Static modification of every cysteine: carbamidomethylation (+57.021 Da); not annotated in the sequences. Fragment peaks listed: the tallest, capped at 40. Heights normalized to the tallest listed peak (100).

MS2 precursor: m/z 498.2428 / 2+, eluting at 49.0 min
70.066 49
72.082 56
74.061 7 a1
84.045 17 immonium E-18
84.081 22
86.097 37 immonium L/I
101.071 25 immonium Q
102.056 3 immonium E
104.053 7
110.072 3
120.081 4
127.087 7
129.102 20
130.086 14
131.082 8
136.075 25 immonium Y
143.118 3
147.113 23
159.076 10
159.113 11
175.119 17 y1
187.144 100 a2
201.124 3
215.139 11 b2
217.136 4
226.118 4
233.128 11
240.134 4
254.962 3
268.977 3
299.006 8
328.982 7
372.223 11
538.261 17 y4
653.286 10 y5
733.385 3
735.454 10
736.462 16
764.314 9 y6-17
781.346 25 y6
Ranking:
1) TIQDYAER [very strong, 99%]
Precursor mass error: -0.9 ppm
Intensity explained: 48%
Source protein: Alpha-1,4 glucan phosphorylase (LOC100779066, K7M1G7)
Location: 984-991
Organism: Glycine max
Residues whose order the peaks leave open: T1-I2, Y5-E7

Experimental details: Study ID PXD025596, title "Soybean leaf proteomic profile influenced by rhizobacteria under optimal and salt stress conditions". organism=Glycine max. The sample: material: leaf; setting: growth chamber, vermiculite; time: 28 days after planting. Digestion: trypsin. Measured on Q Exactive HF.